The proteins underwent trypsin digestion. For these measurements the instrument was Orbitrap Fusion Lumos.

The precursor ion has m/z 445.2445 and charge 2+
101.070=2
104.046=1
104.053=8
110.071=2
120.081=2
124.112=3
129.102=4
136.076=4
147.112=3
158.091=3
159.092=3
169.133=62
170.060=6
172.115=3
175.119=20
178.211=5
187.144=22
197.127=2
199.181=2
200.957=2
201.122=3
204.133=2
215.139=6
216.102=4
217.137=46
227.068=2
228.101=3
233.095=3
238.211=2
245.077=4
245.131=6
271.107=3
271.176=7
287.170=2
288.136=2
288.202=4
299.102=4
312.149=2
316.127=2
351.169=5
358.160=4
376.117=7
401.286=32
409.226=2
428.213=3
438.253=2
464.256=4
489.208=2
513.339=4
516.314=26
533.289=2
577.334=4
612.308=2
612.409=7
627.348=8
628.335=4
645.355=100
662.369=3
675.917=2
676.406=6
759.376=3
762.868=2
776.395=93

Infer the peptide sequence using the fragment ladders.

With a charge of 2+, the precursor at m/z 445.2445 amounts to 888.474 Da as a neutral molecule.

Beginning at water plus a proton (19.018), read the y ions from the C-terminus:
y1 175.119: +156.101 = R
y2 288.202: +113.083 = L/I
y3 401.286: +113.084 = L/I
y4 516.314: +115.028 = D
y5 645.355: +129.041 = E
y6 776.395: +131.040 = M
Taking the last y ion from MH+ leaves 113.09 = L/I

The assignment is IMEDIIR, and calculation gives its mass as 888.474 Da. Caveat: nothing in these steps tells L from I.

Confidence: 99%
Ion assignments:
ion	m/z
Imm-M	104.053
y1-NH3+	158.091
y1+	175.119
a2+	217.137
ED internal	245.077
b2+	245.131
y2-NH3+	271.176
y2+	288.202
EDI internal	358.160
MED internal	376.117
y3+	401.286
y4+	516.314
y5-H2O+	627.348
y5+	645.355
y6-NH3+	759.376
y6+	776.395